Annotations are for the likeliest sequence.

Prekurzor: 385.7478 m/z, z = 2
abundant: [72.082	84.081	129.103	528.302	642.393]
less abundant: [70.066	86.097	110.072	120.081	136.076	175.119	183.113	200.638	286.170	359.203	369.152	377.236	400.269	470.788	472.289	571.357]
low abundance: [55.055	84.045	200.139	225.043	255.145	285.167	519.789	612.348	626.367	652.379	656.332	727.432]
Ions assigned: {"70.07": "imm(P)", "72.08": "imm(V)", "84.08": "imm(K-NH3)", "86.10": "imm(L/I)", "175.12": "y1", "183.11": "b2-NH3", "200.14": "b2", "255.15": "y2-NH3", "359.20": "y3", "377.24": "parent-NH3 2+", "472.29": "y4", "571.36": "y5", "642.39": "y6"}
Leading candidate: KAVLSPR (prob. 99%)
Chemical formula: C34H63N11O9
Calculated monoisotopic mass: 769.4810 Da
Precursor mass error: +0.0 ppm
Matched intensity: 57%
Bonds covered: 5 of 6
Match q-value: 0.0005
Measured neutral mass: 769.481 Da

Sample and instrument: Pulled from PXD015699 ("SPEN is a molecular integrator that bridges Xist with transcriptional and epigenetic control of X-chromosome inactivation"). The sample was sourced from Mus musculus. Sample details: material: nuclear extract; extract: GFP-trap immunoprecipitate. Proteolysis was carried out with trypsin. Note that the data were acquired on Q Exactive HF-X with HCD fragmentation.